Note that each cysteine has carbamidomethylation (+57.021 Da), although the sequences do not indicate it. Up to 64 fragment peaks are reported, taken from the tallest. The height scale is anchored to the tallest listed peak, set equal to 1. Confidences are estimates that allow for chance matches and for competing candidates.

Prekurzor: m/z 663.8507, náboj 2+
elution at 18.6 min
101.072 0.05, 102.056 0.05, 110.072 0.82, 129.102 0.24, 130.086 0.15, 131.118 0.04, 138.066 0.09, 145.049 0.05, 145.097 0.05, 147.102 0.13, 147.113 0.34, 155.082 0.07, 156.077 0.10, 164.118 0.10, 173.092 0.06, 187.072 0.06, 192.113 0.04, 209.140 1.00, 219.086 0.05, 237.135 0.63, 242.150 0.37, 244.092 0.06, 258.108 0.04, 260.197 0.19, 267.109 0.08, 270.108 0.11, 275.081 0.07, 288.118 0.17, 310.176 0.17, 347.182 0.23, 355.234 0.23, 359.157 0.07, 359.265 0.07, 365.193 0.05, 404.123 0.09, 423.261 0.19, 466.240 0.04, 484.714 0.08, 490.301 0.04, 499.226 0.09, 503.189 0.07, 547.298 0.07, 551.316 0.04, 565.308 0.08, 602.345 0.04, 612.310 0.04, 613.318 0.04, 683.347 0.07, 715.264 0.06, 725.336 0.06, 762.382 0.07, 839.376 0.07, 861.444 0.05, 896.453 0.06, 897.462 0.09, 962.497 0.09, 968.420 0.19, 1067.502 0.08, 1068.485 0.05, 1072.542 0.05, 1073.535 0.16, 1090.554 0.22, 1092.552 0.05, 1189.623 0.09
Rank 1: HVQTVCNEVLK
Confidence: strong
Other contenders: nothing close
Theoretical neutral mass: 1325.6762 Da
Precursor mass error: +8.0 ppm
Intensity explained: 66%
Bond coverage: 10 of 10
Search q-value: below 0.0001
Observed mass: 1325.687 Da
Residues the ladder does not order: none
Identified fragments:
147.113	y1+
260.197	y2+
359.265	y3+
602.345	y5+
762.382	y6+
861.444	y7+
962.497	y8+
1090.554	y9+
1189.623	y10+
237.135	b2+
365.193	b3+
466.240	b4+
565.308	b5+
725.336	b6+
839.376	b7+
968.420	b8+
484.714	b8++
1067.502	b9+
129.102	y1-H2O+
130.086	y1-NH3+
1072.542	y9-H2O+
1073.535	y9-NH3+
347.182	b3-H2O+
547.298	b5-H2O+
209.140	a2+
244.092	internal-NE
275.081	internal-CN
404.123	internal-CNE
503.189	internal-VCNE
101.072	imm(Q)
102.056	imm(E)
110.072	imm(H)

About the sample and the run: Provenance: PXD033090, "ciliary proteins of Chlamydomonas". The sample was prepared from Chlamydomonas reinhardtii. Sample conditions: strain: 21gr (CC-1690, mt+); genotype: wild type; material: cilia. Digestion of the proteins employed trypsin. Tandem mass spectra were obtained on Q Exactive HF by means of HCD fragmentation.